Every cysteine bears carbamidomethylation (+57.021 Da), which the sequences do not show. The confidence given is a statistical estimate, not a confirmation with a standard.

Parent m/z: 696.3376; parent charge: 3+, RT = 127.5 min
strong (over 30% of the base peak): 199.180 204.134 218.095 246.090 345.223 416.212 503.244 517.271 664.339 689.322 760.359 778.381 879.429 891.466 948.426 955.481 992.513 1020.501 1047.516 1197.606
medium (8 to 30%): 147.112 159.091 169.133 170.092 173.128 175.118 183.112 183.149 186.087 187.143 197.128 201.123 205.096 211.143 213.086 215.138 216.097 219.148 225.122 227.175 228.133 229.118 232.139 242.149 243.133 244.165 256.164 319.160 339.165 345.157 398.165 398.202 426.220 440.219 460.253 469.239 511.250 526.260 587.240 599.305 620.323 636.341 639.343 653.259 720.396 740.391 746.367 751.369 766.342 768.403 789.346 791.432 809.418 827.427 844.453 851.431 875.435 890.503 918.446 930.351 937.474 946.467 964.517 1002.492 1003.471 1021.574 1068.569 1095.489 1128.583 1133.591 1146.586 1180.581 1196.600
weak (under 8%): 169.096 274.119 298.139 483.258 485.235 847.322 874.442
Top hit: ILSGHQDQIFGMAWSPDGK (confidence 0.99)
Modifications: none | Theoretical neutral mass: 2085.9942 Da | Precursor error: -1.6 ppm | Explained intensity: 31% | Cleavages seen: 14 of 18 | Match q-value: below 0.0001 | Taxon: Sparus aurata | Residues whose order the peaks leave open: S3-Q6
Fragment ions:
y1: 147.112
Imm-W: 159.091
a2: 199.180
y2: 204.134
b2: 227.175
y3: 319.160
int AWS: 345.157
y4-H2O: 398.202
y4: 416.212
b8 2+: 440.219
y5-H2O: 485.235
y5: 503.244
b6: 636.341
y6: 689.322
b7: 751.369
y7: 760.359
a8: 851.431
b8: 879.429
y9: 948.426
a9: 964.517
b9: 992.513
y10: 1095.489
b11: 1196.600

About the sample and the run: Organism(s): Sparus aurata. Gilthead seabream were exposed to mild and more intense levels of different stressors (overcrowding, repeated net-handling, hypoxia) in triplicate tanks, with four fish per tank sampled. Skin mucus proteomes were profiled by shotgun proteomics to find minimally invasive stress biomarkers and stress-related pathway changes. Recorded for this sample: material: skin mucus; treatment: hypoxia. The protease here was trypsin. Acquisition was done on Q Exactive.